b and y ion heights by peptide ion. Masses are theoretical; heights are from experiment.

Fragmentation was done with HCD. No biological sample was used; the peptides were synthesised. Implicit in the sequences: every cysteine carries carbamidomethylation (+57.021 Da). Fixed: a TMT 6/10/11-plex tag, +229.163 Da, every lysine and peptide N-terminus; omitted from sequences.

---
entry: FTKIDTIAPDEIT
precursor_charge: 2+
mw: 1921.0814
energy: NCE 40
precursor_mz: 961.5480
productMz: [120.066,233.150,377.239,478.286,582.855,639.397,674.916,780.956,835.544,845.477,948.628,1063.655,1164.703,1277.787,1348.824]
intensity: [0.05,0.05,0.22,0.12,1.00,0.49,0.32,0.17,0.15,0.02,0.05,0.34,0.20,0.07,0.05]
ion: ["y1","y2","b1","b2","b6^2","b7^2","b8^2","b10^2","b3","b11^2","b4","b5","b6","b7","b8"]

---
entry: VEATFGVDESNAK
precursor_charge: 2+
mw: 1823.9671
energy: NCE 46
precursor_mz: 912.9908
productMz: [329.239,376.276,447.313,458.281,529.318,561.356,630.366,648.388,777.434,834.456,892.457,933.524,1048.551]
intensity: [0.81,0.41,0.21,1.00,0.41,0.07,0.25,0.08,0.13,0.13,0.02,0.03,0.07]
ion: ["b1","y1","y2","b2","b3","y3","b4","y4","b5","b6","y6","b7","b8"]

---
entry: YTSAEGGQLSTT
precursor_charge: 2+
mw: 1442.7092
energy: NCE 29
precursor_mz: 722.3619
productMz: [120.066,221.113,308.145,393.234,494.281,581.313,652.350,781.393,838.414,895.436,1023.494,1136.578,1223.611]
intensity: [0.04,0.17,0.05,0.04,0.06,0.09,0.34,0.68,0.31,0.26,1.00,0.42,0.16]
ion: ["y1","y2","y3","b1","b2","b3","b4","b5","b6","b7","b8","b9","b10"]